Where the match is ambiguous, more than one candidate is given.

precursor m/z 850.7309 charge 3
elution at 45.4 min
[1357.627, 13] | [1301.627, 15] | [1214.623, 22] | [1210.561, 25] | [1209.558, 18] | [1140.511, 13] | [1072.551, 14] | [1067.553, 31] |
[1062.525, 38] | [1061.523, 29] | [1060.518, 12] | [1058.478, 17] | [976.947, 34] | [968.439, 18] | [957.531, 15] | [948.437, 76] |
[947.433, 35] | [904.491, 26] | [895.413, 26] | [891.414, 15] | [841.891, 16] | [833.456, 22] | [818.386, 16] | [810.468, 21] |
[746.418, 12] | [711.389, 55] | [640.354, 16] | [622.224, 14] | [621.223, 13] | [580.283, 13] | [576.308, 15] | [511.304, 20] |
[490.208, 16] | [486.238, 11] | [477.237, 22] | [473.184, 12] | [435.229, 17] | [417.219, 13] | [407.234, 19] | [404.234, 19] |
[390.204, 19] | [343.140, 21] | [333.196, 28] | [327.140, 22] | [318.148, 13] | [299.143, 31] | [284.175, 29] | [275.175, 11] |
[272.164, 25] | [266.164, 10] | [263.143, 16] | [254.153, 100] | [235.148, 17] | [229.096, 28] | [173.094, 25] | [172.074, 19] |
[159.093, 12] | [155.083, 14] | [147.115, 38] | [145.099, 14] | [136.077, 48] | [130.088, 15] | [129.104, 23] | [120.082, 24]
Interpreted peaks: 147.115 is y1; 284.175 is y2; 511.304 is y4; 640.354 is y5; 711.389 is y6; 957.531 is y8; 1072.551 is y9; 1301.627 is y11; 895.413 is y16++; 976.947 is y17++; 1058.478 is y18++; 173.094 is b2; 272.164 is b3; 435.229 is b4; 818.386 is b7; 129.104 is y1-H2O; 130.088 is y1-NH3; 266.164 is y2-H2O; 968.439 is y17-NH3++; 155.083 is b2-H2O; 254.153 is b3-H2O; 417.219 is b4-H2O; 580.283 is b5-H2O; 145.099 is a2; 407.234 is a4; 235.148 is int VY-CO; 263.143 is int VY; 299.143 is int YY-CO; 327.140 is int YY; 120.082 is Imm-F; 136.077 is Imm-Y
Peptide candidates:
1. ATVYYYGTNSENDDFVAENIHK - near certain, 99%
Modifications: none
Intensity explained: 52%
Bonds covered: 14 of 21
Species: Leuconostoc gelidum
Observed mass: 2549.171 Da

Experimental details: Recorded for this sample: material: bacterial cells; medium: meat simulation medium; time: exponential growth phase. The digestion used trypsin. Instrument used: Q Exactive HF-X. Fragmentation used: HCD.